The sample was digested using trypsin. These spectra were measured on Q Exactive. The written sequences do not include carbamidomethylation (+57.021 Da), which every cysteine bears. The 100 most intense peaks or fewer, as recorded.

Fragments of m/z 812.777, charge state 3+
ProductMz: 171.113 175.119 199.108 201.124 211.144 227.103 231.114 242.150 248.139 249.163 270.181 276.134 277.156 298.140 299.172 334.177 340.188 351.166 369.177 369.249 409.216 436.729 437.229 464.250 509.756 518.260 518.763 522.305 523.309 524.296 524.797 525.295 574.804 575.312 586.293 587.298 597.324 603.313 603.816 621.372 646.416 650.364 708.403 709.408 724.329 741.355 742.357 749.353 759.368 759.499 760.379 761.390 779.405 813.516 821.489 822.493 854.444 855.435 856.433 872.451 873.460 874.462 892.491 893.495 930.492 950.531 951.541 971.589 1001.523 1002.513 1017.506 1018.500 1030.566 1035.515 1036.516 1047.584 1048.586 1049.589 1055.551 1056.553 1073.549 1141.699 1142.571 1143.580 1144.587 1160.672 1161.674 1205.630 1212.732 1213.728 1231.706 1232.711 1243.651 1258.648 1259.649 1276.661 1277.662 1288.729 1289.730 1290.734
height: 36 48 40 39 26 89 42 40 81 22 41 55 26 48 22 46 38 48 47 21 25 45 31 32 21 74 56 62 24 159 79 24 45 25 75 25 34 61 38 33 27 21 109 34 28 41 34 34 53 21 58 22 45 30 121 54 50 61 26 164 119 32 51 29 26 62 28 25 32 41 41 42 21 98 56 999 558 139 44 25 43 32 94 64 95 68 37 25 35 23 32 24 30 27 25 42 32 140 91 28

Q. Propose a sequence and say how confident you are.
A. {"QFPAESVLYLGALPELSVSFLR": 0.99}

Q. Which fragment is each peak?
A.
y9: 1047.584
y9 13C: 1048.586
b8: 872.451
y9 2+: 524.296
y12: 1288.729
y9 13C2: 1049.589
y7: 821.489
b8 13C: 873.460
y6: 708.403
b9: 1035.515
y12 13C: 1289.730
internal-PE: 227.103
a2: 248.139
y9 2+ 13C: 524.797
y10: 1160.672
y8: 950.531
y4: 522.305
b9 13C: 1036.516
b2: 276.134
y7 13C: 822.493
b7: 759.368
b8-H2O: 854.444
y1: 175.119
internal-PAE: 298.140
internal-YLG: 334.177
b12: 1276.661
b9-H2O 13C: 1018.500
b7-H2O: 741.355
b9-H2O: 1017.506
internal-PE-CO: 199.108
internal-LGA: 242.150
internal-LS: 201.124
internal-LPE: 340.188
y10 13C: 1161.674
internal-LG: 171.113
internal-PAESVL: 597.324
b7-H2O 13C: 742.357
y6 13C: 709.408
y5: 621.372
y11: 1231.706
b12 13C: 1277.662
b8 13C2: 874.462
y8 13C: 951.541
y12 13C2: 1290.734
b12-H2O: 1258.648
internal-LP: 211.144
internal-LY: 277.156
b11: 1205.630
b12-H2O 13C: 1259.649
y9 2+ 13C2: 525.295
y11 13C: 1232.711
y4 13C: 523.309
internal-LY-CO: 249.163
y9-NH3: 1030.566

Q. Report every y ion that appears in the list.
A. y1, y4, y5, y6, y7, y8, y9, y10, y11 and y12.

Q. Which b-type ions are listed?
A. b2, b7, b8, b9, b11 and b12.